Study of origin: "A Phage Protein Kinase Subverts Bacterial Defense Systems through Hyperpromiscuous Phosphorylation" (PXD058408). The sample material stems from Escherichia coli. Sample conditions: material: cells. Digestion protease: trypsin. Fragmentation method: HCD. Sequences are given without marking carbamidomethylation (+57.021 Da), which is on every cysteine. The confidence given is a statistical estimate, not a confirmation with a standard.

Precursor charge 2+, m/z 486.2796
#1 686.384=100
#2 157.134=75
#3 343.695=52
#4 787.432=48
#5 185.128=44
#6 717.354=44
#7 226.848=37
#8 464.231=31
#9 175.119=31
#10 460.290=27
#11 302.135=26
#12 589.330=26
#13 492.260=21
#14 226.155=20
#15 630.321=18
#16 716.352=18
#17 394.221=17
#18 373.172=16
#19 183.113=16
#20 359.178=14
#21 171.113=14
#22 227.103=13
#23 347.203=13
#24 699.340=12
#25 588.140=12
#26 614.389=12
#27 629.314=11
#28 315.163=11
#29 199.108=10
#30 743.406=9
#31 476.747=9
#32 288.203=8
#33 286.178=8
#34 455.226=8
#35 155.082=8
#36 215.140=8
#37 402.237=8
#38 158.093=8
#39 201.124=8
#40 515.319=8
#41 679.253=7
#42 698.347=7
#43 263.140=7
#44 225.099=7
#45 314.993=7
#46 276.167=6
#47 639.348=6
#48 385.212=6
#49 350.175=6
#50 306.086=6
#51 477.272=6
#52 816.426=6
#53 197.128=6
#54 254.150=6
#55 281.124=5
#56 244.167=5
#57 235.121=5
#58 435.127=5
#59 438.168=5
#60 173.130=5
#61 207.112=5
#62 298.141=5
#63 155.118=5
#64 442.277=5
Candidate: AITPEIATR - 99%
Monoisotopic mass: 970.5447 Da
Mass error: -0.1 ppm
Matched intensity: 51%
Backbone bonds with an ion: 7 of 8
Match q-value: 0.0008
From protein: Outer membrane protein A (ompA, P0A911)
Residues: 151-159
Species: Escherichia coli
Measured neutral mass: 970.545 Da
Order taken from the database: A1-I2
Ion assignments:
  157.134 a2
  158.093 y1-NH3
  171.113 internal-TP-CO
  175.119 y1
  185.128 b2
  197.128 internal-IT-H2O
  199.108 internal-TP
  215.140 internal-IT
  227.103 internal-PE
  276.167 y2
  286.178 b3
  343.695 y6++
  347.203 y3
  385.212 y7-H2O++
  394.221 y7++
  442.277 y4-H2O
  460.290 y4
  477.272 p-H2O++
  589.330 y5
  686.384 y6
  787.432 y7